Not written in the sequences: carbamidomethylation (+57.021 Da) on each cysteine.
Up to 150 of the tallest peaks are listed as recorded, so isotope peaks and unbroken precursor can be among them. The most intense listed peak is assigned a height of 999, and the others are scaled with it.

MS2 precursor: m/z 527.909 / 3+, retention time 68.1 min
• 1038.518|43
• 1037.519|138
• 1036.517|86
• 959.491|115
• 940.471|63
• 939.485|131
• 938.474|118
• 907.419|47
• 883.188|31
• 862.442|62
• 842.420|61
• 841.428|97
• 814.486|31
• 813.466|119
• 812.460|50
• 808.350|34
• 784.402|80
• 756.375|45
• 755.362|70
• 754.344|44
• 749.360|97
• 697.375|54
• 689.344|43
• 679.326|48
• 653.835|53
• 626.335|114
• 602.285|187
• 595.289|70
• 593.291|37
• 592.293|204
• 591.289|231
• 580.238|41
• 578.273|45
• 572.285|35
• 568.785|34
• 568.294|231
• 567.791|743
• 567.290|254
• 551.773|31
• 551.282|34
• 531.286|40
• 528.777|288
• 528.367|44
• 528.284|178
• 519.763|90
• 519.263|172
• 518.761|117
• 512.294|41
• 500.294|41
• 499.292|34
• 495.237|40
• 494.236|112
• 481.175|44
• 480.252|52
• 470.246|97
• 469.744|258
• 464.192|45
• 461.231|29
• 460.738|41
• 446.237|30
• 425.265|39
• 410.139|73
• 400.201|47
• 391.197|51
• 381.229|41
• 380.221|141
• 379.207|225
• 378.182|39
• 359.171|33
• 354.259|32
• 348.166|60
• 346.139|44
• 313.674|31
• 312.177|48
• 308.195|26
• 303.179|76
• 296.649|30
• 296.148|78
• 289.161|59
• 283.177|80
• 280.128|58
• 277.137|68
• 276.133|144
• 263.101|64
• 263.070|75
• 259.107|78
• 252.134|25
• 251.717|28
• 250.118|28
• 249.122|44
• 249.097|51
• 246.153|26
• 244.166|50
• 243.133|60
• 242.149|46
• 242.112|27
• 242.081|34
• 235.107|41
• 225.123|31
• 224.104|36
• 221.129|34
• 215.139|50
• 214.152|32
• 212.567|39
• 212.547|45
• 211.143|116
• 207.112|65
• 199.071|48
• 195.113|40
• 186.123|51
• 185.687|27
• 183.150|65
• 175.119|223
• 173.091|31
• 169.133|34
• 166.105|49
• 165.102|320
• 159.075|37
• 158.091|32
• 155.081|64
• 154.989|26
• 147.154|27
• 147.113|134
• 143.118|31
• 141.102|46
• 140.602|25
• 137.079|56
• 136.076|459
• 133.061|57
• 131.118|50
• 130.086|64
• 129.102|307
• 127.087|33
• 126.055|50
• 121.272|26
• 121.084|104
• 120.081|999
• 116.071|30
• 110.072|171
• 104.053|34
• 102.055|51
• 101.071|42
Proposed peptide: M[Oxidation]DFAYPGSANSLHR
Estimated confidence: 0.99
Mods: oxidation on M1 | Molecular formula: C68H100N20O22S | Calculated mass: 1580.7042 Da | Intensity explained: 30% | Cleavages seen: 12 of 13 | Species: Mus musculus | Order not fixed by the main ion series: M1-D2
Fragment ions: 104.05: imm M, 110.07: imm H, 120.08: imm F, 121.08: imm F M+1, 136.08: imm Y, 137.08: imm Y M+1, 158.09: y1-NH3, 175.12: y1, 199.07: b2-CH4SO, 224.10: internal PGS-H2O, 242.11: internal PGS, 263.07: b2, 312.18: y2, 313.67: y5++, 346.14: b3-CH4SO, 410.14: b3, 425.27: y3, 460.74: y9-H2O++, 461.23: y9-NH3++, 469.74: y9++, 470.25: y9++ M+1, 481.18: b4, 512.29: y4, 580.24: b5-CH4SO, 626.34: y5, 697.38: y6, 784.40: y7, 841.43: y8, 938.47: y9, 939.49: y9 M+1

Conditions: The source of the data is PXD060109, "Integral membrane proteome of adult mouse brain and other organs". The biological source of the sample is Mus musculus. Sample conditions: genotype: wild type; material: intestine; extract: integral membrane fraction (carbonate-extracted); time: adult. Enzymatic digestion was performed using trypsin.